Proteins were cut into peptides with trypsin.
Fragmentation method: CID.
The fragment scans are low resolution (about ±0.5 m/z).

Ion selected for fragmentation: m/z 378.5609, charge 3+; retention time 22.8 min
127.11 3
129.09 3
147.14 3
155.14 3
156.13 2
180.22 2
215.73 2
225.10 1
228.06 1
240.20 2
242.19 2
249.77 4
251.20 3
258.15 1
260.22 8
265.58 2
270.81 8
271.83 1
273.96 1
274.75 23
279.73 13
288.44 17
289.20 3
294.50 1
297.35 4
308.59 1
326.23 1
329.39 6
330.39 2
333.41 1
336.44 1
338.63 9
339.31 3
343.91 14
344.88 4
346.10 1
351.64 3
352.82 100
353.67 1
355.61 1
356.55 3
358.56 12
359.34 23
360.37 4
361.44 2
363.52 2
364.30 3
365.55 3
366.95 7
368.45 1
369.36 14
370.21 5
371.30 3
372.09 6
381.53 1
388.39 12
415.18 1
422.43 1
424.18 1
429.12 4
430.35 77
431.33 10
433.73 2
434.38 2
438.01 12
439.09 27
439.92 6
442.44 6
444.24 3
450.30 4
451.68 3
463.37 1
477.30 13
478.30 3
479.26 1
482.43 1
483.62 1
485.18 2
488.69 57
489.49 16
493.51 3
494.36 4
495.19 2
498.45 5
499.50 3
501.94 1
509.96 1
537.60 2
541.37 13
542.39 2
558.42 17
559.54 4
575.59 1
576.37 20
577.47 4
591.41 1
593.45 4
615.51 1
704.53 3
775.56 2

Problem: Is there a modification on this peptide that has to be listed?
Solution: Modifications to report: none.

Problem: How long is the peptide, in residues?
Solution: Residues: 10.

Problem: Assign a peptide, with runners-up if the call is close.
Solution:
1. LHPEVQAVLK [very high]

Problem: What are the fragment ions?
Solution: 147.14 is y1, 251.20 is b2, 260.22 is y2, 279.73 is y5 2+ or b5-H2O 2+, 329.39 is y6 2+, 343.91 is b6-H2O 2+, 352.82 is b6 2+, 359.34 is y3, 360.37 is y3 isotope, 388.39 is b7 2+, 430.35 is y4, 431.33 is y4 isotope, 438.01 is b8 2+, 442.44 is y8 2+, 477.30 is b4, 478.30 is b4 isotope, 494.36 is b9 2+, 541.37 is y5-NH3, 542.39 is y5-NH3 isotope, 558.42 is y5, 559.54 is y5 isotope, 576.37 is b5, 577.47 is b5 isotope, 704.53 is b6, 775.56 is b7